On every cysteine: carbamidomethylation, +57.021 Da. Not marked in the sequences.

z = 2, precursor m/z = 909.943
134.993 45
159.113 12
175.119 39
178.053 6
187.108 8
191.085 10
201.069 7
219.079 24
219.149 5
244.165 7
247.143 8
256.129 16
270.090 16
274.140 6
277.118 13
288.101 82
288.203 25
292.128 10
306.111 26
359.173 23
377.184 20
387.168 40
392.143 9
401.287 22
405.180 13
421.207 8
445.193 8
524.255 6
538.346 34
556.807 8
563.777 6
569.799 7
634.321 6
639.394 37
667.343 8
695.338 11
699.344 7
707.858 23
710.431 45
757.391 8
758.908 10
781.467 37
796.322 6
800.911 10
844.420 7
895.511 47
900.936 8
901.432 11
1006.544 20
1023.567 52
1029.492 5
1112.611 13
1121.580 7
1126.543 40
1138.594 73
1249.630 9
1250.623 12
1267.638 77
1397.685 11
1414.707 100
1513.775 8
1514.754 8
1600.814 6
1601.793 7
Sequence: MSSVFEDQNAATHLIR, probability 0.99
Backbone bonds with an ion: 15 of 15
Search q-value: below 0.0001
Neutral mass: 1817.871 Da
Residues the ladder does not order: none
Assigned peaks: 159.113 is internal SV-CO | 175.119 is y1 | 187.108 is internal SV | 191.085 is a2 | 201.069 is b2-H2O | 219.079 is b2 | 219.149 is internal VF-CO | 247.143 is internal VF | 256.129 is internal SSV-H2O | 274.140 is internal SSV | 277.118 is internal FE | 288.101 is b3-H2O | 288.203 is y2 | 306.111 is b3 | 377.184 is a4 | 387.168 is b4-H2O | 392.143 is internal FED | 401.287 is y3 | 405.180 is b4 | 421.207 is internal SSVF | 538.346 is y4 | 569.799 is y10++ | 634.321 is y11++ | 639.394 is y5 | 699.344 is y12-NH3++ | 707.858 is y12++ | 710.431 is y6 | 757.391 is y13++ | 781.467 is y7 | 796.322 is b7 | 800.911 is y14++ | 844.420 is y15++ | 895.511 is y8 | 900.936 is precursor-H2O++ | 901.432 is precursor-NH3++ | 1006.544 is y9-NH3 | 1023.567 is y9 | 1138.594 is y10 | 1249.630 is y11-H2O | 1250.623 is y11-NH3 | 1267.638 is y11 | 1397.685 is y12-NH3 | 1414.707 is y12 | 1513.775 is y13 | 1600.814 is y14

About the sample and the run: The study covers Homo sapiens and Mus musculus. The enzyme used for digestion was trypsin. Measured on Q Exactive.